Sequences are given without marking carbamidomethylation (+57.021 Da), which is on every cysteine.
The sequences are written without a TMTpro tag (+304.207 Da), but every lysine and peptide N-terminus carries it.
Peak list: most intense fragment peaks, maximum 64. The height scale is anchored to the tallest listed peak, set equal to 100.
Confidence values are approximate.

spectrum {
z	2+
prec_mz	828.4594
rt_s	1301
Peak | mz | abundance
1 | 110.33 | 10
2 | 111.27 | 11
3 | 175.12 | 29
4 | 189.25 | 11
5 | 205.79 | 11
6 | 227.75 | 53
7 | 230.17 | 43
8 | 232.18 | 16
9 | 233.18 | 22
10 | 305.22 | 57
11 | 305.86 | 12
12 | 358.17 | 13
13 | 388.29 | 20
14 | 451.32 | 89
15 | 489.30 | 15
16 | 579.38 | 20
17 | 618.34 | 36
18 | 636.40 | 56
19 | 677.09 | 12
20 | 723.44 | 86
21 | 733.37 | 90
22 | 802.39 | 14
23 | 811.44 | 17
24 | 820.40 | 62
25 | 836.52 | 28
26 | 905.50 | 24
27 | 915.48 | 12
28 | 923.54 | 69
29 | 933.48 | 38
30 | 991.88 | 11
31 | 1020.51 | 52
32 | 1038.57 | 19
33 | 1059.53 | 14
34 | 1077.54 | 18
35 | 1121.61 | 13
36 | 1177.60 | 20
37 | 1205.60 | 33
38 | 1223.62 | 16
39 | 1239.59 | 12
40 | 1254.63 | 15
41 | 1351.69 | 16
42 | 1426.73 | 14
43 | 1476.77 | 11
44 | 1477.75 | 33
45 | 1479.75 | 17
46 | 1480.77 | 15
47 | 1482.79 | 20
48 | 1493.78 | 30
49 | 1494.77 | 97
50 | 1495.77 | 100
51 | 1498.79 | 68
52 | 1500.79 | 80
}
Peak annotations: y1 +K = 451.32, y2 +Q = 579.38, y3 +G = 636.40, y4 +S = 723.44, y5 +L = 836.52, y6 +S = 923.54, y7 +D = 1038.57, y9 +SE = 1254.63, b2 +PS = 489.30, b3 +E = 618.34, b4 +D = 733.37, b5 +S = 820.40, b6 +L = 933.48, b7 +S = 1020.51, b8 +G = 1077.54, b9 +Q = 1205.60, b5-H2O = 802.39, b6-H2O = 915.48, b8-H2O = 1059.53, a9 = 1177.60, cleaved tag = 305.22
Suggested sequence: PSEDSLSGQK 0.99
Mods: only the fixed ones
Chemical formula: C58[13C]14H120N14[15N]4O25
Monoisotopic mass: 1654.9023 Da
Explained intensity: 50%
Backbone bonds with an ion: 9 of 9
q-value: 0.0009
Source protein: RNA-binding protein FXR2 (FXR2, P51116)
Protein positions: 633-642
Neutral mass: 1654.904 Da

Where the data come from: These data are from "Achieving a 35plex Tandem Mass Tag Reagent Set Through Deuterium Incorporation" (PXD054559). Origin (species): Homo sapiens. The sample: material: cells. Cleaved with trypsin. Precursors were fragmented using HCD.